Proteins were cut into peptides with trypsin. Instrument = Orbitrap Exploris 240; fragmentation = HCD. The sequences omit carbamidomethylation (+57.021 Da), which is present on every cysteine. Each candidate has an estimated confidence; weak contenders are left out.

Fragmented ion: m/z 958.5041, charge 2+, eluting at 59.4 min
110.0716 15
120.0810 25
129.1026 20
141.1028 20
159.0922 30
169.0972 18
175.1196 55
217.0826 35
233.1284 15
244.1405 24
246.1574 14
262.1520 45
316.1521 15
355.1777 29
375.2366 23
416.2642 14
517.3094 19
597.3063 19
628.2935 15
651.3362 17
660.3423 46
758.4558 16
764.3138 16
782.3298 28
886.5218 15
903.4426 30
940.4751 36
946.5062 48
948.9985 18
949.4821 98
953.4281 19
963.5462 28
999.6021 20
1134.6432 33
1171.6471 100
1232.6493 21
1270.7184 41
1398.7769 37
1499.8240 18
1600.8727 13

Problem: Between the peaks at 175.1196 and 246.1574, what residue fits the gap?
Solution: The residue matching the gap of 71.0378 is alanine (A), residue mass 71.0371.

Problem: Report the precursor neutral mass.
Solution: 1914.994 Da, which is the difference m/z − 1.00728 multiplied by 2.

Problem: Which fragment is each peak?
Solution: 175.1196 = y1 +R, 246.1574 = y2 +A, 416.2642 = y4 +GL, 517.3094 = y5 +T, 758.4558 = y7 +QI, 886.5218 = y8 +Q, 999.6021 = y9 +L, 1171.6471 = y11 +GD, 1270.7184 = y12 +V, 1398.7769 = y14 +GA, 1499.8240 = y15 +T, 1600.8727 = y16 +T, 217.0826 = b2 +SE, 316.1521 = b3 +V, 628.2935 = b7-18

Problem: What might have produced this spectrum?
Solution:
1. SEVTTGAVGDLQQITGLAR - almost certain, 99%

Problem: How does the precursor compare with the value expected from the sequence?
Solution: Calculation gives m/z 958.5078, hence an error of -3.9 ppm.

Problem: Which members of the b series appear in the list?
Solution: b2 and b3.

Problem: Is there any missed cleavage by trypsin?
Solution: No missed sites.

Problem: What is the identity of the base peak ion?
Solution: The ion at m/z 1171.6471 is y11, corresponding to the last 11 residues (GDLQQITGLAR), charge 1+.